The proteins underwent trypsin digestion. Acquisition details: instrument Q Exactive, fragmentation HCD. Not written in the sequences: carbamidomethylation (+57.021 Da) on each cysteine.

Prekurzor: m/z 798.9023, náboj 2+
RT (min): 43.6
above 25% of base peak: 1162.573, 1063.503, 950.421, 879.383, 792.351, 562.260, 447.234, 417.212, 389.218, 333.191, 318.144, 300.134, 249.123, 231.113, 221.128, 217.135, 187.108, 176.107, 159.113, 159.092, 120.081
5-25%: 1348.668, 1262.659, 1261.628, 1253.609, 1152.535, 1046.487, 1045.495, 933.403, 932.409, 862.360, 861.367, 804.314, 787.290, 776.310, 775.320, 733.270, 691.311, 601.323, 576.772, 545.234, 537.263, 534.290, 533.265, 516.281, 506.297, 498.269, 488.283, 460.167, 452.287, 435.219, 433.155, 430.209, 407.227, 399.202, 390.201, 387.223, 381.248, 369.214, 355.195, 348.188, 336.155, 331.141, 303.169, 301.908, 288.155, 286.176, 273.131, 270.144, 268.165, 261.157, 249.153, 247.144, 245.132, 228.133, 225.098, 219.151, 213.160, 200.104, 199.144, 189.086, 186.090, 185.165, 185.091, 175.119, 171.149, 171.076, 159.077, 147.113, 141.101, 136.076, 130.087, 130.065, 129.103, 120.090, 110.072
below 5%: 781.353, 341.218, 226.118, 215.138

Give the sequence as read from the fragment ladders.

From precursor m/z 798.9023 and charge 2+, the neutral mass comes to 1595.790 Da.

We read the y series from the C-terminus, starting from water plus a proton (19.018):
y1 147.113: +128.095 = K
y2 333.191: +186.078 = W
y3 447.234: +114.043 = N
y4 562.260: +115.026 = D
y5 691.311: +129.051 = E
y6 792.351: +101.040 = T
y7 879.383: +87.032 = S
y8 950.421: +71.038 = A
y9 1063.503: +113.082 = L/I
y10 1162.573: +99.070 = V
y11 1261.628: +99.055 = V
y12 1348.668: +87.040 = S
Subtract the last y ion from the whole peptide (MH+): 248.13 = a gap that fits F + T (order open)

We read the b series from the N-terminus, starting from a proton (1.007):
b2 249.123: +248.116 = a gap that fits F + T (order open)
b3 336.155: +87.032 = S
b4 435.219: +99.064 = V
b5 534.290: +99.071 = V

Partial sequence: [gap 248.116]SVVLASTEDNWK. L is written for L/I.

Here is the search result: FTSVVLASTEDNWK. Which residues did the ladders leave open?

248.116 Da is FT, whose residues add up to 248.116.
The whole peptide comes to 1595.783 Da, against 1595.790 measured.

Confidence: very high
Peak labels: y1 147.113; y2 333.191; y3 447.234; y4 562.260; y5 691.311; y6 792.351; y7 879.383; y8 950.421; y9 1063.503; y10 1162.573; y11 1261.628; y12 1348.668; b2 249.123; b3 336.155; b4 435.219; b5 534.290; y1-H2O 129.103; y1-NH3 130.087; y3-NH3 430.209; y4-NH3 545.234; y6-NH3 775.320; y7-H2O 861.367; y7-NH3 862.360; y8-H2O 932.409; y8-NH3 933.403; y9-H2O 1045.495; y9-NH3 1046.487; b2-H2O 231.113; b3-H2O 318.144; b4-H2O 417.212; b5-H2O 516.281; a2 221.128; a4 407.227; a5 506.297; int. AS 159.077; int. SV-CO 159.113; int. TS-H2O 171.076; int. VV-CO 171.149; int. VL-CO 185.165; int. SV 187.108; int. TS 189.086; int. VV 199.144; int. VL 213.160; int. SVV-H2O 268.165; int. TSV-H2O 270.144; int. SVV 286.176; int. TSV 288.155; int. TSVV 387.223; int. STED 433.155; int. TEDN 460.167; immonium F 120.081; immonium W 159.092